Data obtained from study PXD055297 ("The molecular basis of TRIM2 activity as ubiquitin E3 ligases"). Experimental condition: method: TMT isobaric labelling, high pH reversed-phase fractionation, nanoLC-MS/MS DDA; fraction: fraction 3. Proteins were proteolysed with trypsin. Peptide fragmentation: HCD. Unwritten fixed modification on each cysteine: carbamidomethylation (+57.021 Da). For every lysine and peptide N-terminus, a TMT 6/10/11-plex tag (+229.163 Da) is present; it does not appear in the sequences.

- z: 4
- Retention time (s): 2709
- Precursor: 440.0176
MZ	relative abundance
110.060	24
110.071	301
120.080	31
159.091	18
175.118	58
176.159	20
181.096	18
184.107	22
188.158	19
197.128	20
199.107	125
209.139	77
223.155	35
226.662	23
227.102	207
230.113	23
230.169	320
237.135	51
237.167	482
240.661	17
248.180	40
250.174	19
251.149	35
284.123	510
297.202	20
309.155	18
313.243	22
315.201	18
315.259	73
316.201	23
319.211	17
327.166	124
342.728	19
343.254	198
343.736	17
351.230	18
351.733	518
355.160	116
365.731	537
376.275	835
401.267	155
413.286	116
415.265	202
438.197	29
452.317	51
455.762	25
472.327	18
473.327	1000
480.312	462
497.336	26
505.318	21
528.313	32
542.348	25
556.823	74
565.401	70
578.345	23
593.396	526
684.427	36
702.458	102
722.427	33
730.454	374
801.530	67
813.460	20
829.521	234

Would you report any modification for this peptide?
No modifications to list.

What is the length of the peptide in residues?
Peptide length = 12 residues.

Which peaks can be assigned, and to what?
y2 (473.327), y1 (376.275), b4^2 (365.731), b3 (593.396), PEG internal (284.123), y2^2 (237.167), b2 (480.312), b4 (730.454), intact tag (230.169), H immonium (110.071), b5 (829.521), PE internal (227.102), b5^2 (415.265), b1 (343.254), TP internal (199.107), GATP internal (327.166), PEGA internal (355.160), a4 (702.458), HV-CO internal (209.139), b8^2 (556.823), a1 (315.259), a3 (565.401), a5 (801.530), a2 (452.317), HV internal (237.135), y5-H2O (684.427), HL internal (251.149), HL-CO internal (223.155), b7^2 (528.313), y7-H2O^2 (455.762), GAT internal (230.113), y6-H2O (813.460), VP internal (197.128), b3^2 (297.202), TP-H2O internal (181.096), b2^2 (240.661)

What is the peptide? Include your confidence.
IHLHVPEGATPK (confidence 0.99)

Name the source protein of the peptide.
Lon protease homolog, mitochondrial (LONP1, P36776, Homo sapiens), residues 840 to 851 (other genes whose proteins hold it: 1).

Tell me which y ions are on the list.
y1 and y2.

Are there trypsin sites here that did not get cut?
The peptide contains none.